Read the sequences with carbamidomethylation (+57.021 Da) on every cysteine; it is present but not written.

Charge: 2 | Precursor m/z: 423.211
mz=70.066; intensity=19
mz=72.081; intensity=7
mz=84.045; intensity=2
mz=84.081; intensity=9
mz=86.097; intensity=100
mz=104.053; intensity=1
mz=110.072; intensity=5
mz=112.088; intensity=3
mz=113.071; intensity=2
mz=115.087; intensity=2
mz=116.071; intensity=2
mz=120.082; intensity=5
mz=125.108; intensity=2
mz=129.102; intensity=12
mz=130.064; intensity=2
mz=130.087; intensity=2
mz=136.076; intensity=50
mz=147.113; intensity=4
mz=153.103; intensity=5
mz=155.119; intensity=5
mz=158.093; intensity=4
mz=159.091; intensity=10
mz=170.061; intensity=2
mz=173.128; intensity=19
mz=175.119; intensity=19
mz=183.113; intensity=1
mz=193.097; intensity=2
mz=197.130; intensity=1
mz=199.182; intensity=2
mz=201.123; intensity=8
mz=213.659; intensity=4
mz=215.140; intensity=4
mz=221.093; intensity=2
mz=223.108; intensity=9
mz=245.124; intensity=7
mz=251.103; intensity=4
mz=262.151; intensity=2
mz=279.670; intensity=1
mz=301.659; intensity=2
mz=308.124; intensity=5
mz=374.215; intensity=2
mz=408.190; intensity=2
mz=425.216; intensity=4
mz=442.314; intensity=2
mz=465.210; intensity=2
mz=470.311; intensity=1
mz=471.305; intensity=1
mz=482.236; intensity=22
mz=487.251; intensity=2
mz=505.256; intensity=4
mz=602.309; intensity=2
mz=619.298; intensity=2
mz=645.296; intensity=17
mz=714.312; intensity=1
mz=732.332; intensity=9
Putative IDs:
  LSYGYSR (0.99)
Molecular formula: C38H56N10O12
Calculated mass: 844.4079 Da
Intensity explained: 70%
Bonds covered: 6 of 6
Order not fixed by the main ion series: none
Peak labels:
mz=70.066; intensity=19; id=none
mz=72.081; intensity=7; id=none
mz=84.045; intensity=2; id=none
mz=84.081; intensity=9; id=none
mz=86.097; intensity=100; id=imm L/I
mz=104.053; intensity=1; id=none
mz=110.072; intensity=5; id=none
mz=112.088; intensity=3; id=imm R-NH3
mz=113.071; intensity=2; id=none
mz=115.087; intensity=2; id=none
mz=116.071; intensity=2; id=none
mz=120.082; intensity=5; id=none
mz=125.108; intensity=2; id=none
mz=129.102; intensity=12; id=none
mz=130.064; intensity=2; id=none
mz=130.087; intensity=2; id=none
mz=136.076; intensity=50; id=imm Y
mz=147.113; intensity=4; id=none
mz=153.103; intensity=5; id=none
mz=155.119; intensity=5; id=none
mz=158.093; intensity=4; id=y1-NH3
mz=159.091; intensity=10; id=none
mz=170.061; intensity=2; id=none
mz=173.128; intensity=19; id=a2
mz=175.119; intensity=19; id=y1
mz=183.113; intensity=1; id=b2-H2O
mz=193.097; intensity=2; id=int(YG-CO)
mz=197.130; intensity=1; id=none
mz=199.182; intensity=2; id=none
mz=201.123; intensity=8; id=b2
mz=213.659; intensity=4; id=none
mz=215.140; intensity=4; id=none
mz=221.093; intensity=2; id=int(YG)
mz=223.108; intensity=9; id=int(SY-CO)
mz=245.124; intensity=7; id=y2-NH3
mz=251.103; intensity=4; id=int(SY)
mz=262.151; intensity=2; id=y2
mz=279.670; intensity=1; id=none
mz=301.659; intensity=2; id=none
mz=308.124; intensity=5; id=int(SYG)
mz=374.215; intensity=2; id=none
mz=408.190; intensity=2; id=y3-NH3
mz=425.216; intensity=4; id=y3
mz=442.314; intensity=2; id=none
mz=465.210; intensity=2; id=y4-NH3
mz=470.311; intensity=1; id=none
mz=471.305; intensity=1; id=none
mz=482.236; intensity=22; id=y4
mz=487.251; intensity=2; id=none
mz=505.256; intensity=4; id=none
mz=602.309; intensity=2; id=none
mz=619.298; intensity=2; id=none
mz=645.296; intensity=17; id=y5
mz=714.312; intensity=1; id=none
mz=732.332; intensity=9; id=y6

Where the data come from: In terms of species, the sample is from Hyphomicrobium sp. MC8b. Sample conditions: strain: MC8b; material: cells; medium: mineral minimal medium; time: exponential phase; genome: PRJEB40967. enzyme=trypsin. Recorded on Q Exactive HF.